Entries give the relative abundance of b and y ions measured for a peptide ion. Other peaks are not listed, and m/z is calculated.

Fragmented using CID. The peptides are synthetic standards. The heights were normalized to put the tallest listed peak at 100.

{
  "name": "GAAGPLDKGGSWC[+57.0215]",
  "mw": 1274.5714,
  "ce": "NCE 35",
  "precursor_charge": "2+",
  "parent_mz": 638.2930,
  "MZ": [179.0485, 200.1030, 257.1244, 347.6525, 354.1772, 365.1278, 452.1598, 467.2613, 509.1813, 510.2344, 538.7451, 549.2723, 566.2028, 574.2637, 582.2882, 609.7822, 694.2977, 710.3832, 767.4046, 809.3246, 824.4261, 911.4581, 922.4088, 1019.4615, 1076.4829, 1097.5375, 1147.5200],
  "intensity": [3, 2, 12, 12, 2, 29, 7, 15, 4, 72, 98, 10, 15, 100, 15, 3, 20, 10, 6, 36, 15, 38, 5, 50, 16, 78, 2],
  "assignment": ["y1", "b3", "b4", "y6^2", "b5", "y2", "y3", "b6", "y4", "y9^2", "y10^2", "b12^2", "y5", "y11^2", "b7", "y12^2", "y6", "b8", "b9", "y7", "b10", "b11", "y8", "y9", "y10", "b12", "y11"]
}

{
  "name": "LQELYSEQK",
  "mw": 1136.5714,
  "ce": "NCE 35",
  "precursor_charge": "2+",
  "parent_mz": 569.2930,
  "MZ": [242.1499, 275.1714, 371.1925, 404.2140, 484.2766, 491.2460, 512.7509, 647.3399, 654.3093, 734.3719, 767.3934, 863.4146, 896.4360, 991.4731, 1024.4945],
  "intensity": [28, 2, 16, 3, 11, 21, 9, 8, 28, 2, 25, 2, 100, 3, 1],
  "assignment": ["b2", "y2", "b3", "y3", "b4", "y4", "y8^2", "b5", "y5", "b6", "y6", "b7", "y7", "b8", "y8"]
}

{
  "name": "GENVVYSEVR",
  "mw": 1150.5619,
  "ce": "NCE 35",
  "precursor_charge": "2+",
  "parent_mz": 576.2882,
  "MZ": [175.1190, 187.0713, 274.1874, 301.1143, 400.1827, 403.2299, 483.2562, 490.2620, 499.2511, 653.3253, 662.3144, 749.3464, 752.3937, 851.4622, 878.3890, 965.5051, 977.4575],
  "intensity": [2, 2, 7, 10, 43, 10, 15, 29, 50, 90, 18, 9, 100, 9, 5, 7, 8],
  "assignment": ["y1", "b2", "y2", "b3", "b4", "y3", "y8^2", "y4", "b5", "y5", "b6", "b7", "y6", "y7", "b8", "y8", "b9"]
}

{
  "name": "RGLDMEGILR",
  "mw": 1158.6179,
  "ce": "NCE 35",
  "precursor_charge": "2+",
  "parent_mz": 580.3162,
  "MZ": [175.1190, 288.2030, 327.2139, 380.1763, 417.2129, 442.2408, 458.3085, 493.2604, 502.2657, 573.2814, 587.3511, 702.3239, 718.3916, 759.3454, 833.4186, 872.4294, 946.5026, 985.5135, 1003.5241],
  "intensity": [10, 1, 3, 2, 3, 83, 34, 2, 2, 6, 2, 27, 100, 14, 5, 24, 2, 27, 16],
  "assignment": ["y1", "y2", "b3", "b7^2", "y7^2", "b4", "y4", "b9^2", "y9^2", "b5", "y5", "b6", "y6", "b7", "y7", "b8", "y8", "b9", "y9"]
}

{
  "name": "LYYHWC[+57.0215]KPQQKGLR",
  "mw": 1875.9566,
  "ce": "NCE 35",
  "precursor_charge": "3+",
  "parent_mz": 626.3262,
  "MZ": [277.1547, 289.1421, 301.1927, 345.2245, 413.7483, 440.2180, 473.3195, 477.7958, 526.2446, 557.8111, 577.2769, 601.3780, 650.8508, 702.8295, 719.3802, 729.4366, 763.3562, 766.8770, 795.3878, 800.9119, 826.4894, 851.9297, 882.4435, 923.3868, 954.5844, 1051.4818, 1114.6150, 1300.6943],
  "intensity": [9, 1, 12, 6, 15, 3, 6, 11, 2, 34, 15, 9, 100, 2, 68, 5, 10, 4, 1, 83, 29, 5, 10, 5, 4, 5, 4, 1],
  "assignment": ["b2", "b4^2", "y5^2", "y3", "y7^2", "b3", "y4", "y8^2", "b7^2", "y9^2", "b4", "y5", "y10^2", "b10^2", "y11^2", "y6", "b5", "b11^2", "b12^2", "y12^2", "y7", "b13^2", "y13^2", "b6", "y8", "b7", "y9", "y10"]
}

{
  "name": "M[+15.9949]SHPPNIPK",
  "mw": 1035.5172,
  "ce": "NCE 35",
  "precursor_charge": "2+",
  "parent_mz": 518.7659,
  "MZ": [235.0747, 244.1656, 333.2027, 357.2496, 372.1336, 397.1867, 401.7321, 445.2481, 445.7131, 469.1864, 471.2926, 566.2391, 568.3453, 665.3981, 680.2820, 793.3661, 802.4570, 889.4890, 890.4189],
  "intensity": [4, 47, 5, 3, 21, 2, 48, 8, 4, 16, 4, 1, 5, 86, 4, 100, 7, 2, 3],
  "assignment": ["b2", "y2", "y6^2", "y3", "b3", "b7^2", "y7^2", "y8^2", "b8^2", "b4", "y4", "b5", "y5", "y6", "b6", "b7", "y7", "y8", "b8"]
}

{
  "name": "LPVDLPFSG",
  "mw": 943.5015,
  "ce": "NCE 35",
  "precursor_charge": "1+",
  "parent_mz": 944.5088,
  "MZ": [310.2125, 407.1925, 425.2395, 520.2766, 538.3235, 635.3035, 782.4447, 831.4247, 869.4767],
  "intensity": [3, 46, 59, 27, 100, 8, 24, 11, 22],
  "assignment": ["b3", "y4", "b4", "y5", "b5", "y6", "b7", "y8", "b8"]
}

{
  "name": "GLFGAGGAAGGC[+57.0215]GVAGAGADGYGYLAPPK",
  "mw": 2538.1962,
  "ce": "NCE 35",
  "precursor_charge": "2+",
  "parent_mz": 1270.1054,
  "MZ": [412.2554, 503.2613, 525.3395, 560.2827, 631.3198, 688.4028, 702.3569, 745.4243, 759.3784, 816.3999, 890.9198, 908.4876, 919.4305, 954.9491, 965.5091, 976.4305, 1018.9784, 1033.4520, 1047.4891, 1080.5360, 1083.0077, 1111.5184, 1132.5204, 1151.5731, 1185.0526, 1203.5575, 1208.5946, 1241.5946, 1279.6317, 1331.6161, 1336.6532, 1388.6376, 1407.6903, 1459.6747, 1506.7587, 1563.7802, 1574.7017, 1631.7230, 1723.8108, 1780.8323, 1794.7864, 1837.8538, 1851.8079, 1908.8909, 1979.9280],
  "intensity": [9, 1, 5, 2, 4, 4, 5, 16, 4, 3, 2, 5, 2, 2, 61, 6, 2, 6, 18, 23, 3, 23, 27, 14, 51, 33, 75, 3, 10, 23, 93, 5, 100, 9, 9, 30, 30, 2, 13, 21, 10, 51, 2, 28, 5],
  "assignment": ["y4", "b6", "y5", "b7", "b8", "y6", "b9", "y7", "b10", "b11", "y19^2", "y8", "y20^2", "y21^2", "y9", "b12", "y23^2", "b13", "y24^2", "y10", "y25^2", "y26^2", "b14", "y11", "y27^2", "b15", "y12", "y28^2", "y13", "b17", "y14", "b18", "y15", "b19", "y16", "y17", "b20", "b21", "y18", "y19", "b22", "y20", "b23", "y21", "y22"]
}